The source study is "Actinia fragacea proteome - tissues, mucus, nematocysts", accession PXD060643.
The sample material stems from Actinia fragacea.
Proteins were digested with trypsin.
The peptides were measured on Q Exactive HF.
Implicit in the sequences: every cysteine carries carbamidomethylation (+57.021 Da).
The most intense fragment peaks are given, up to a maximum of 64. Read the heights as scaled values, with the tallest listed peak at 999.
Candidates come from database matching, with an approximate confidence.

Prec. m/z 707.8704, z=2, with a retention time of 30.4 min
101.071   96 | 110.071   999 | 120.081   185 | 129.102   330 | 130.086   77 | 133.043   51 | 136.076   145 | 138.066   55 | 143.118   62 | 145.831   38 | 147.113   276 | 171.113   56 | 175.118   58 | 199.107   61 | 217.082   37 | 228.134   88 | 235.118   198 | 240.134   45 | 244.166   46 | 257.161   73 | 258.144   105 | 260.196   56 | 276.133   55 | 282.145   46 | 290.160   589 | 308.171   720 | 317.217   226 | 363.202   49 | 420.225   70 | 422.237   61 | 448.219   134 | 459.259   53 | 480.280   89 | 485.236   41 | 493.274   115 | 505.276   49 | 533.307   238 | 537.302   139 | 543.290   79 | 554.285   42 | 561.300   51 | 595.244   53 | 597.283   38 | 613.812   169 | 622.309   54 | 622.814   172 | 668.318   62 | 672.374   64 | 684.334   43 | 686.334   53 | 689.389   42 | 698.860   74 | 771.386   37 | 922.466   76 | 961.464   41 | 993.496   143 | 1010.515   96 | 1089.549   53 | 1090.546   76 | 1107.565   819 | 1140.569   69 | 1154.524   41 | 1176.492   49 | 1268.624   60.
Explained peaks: 110.07 [Imm-H], 1107.57 [y10+], 308.17 [b3+], 290.16 [b3-H2O+], 129.10 [y1-H2O+], 147.11 [y1+], 235.12 [int(HP)], 120.08 [Imm-F], 622.81 [y11++], 613.81 [y11-H2O++], 993.50 [b10+], 493.27 [y4+], 258.14 [y2-NH3+], 1010.52 [y9+], 101.07 [Imm-Q], 130.09 [y1-NH3+], 1090.55 [y10-NH3+], 922.47 [b9+], 698.86 [prec-H2O++], 257.16 [y2-H2O+], 1140.57 [b11+], 143.12 [a2+], 199.11 [int(PT)], 422.24 [y3+], 1268.62 [b12+], 171.11 [b2+], 276.13 [int(FQ)], 1089.55 [y10-H2O+], 554.29 [y10++], 217.08 [int(SE)]
Best match: GIHPTTVSEAFQK
Posterior probability: 0.99
Modified residues: none; Monoisotopic mass: 1413.7252 Da; Precursor mass error: +0.7 ppm; Intensity explained: 71%; From protein: T-complex protein 1 subunit delta (LOC116287567, A0A6P8HBP9); Protein positions: 124-136; Neutral mass: 1413.726 Da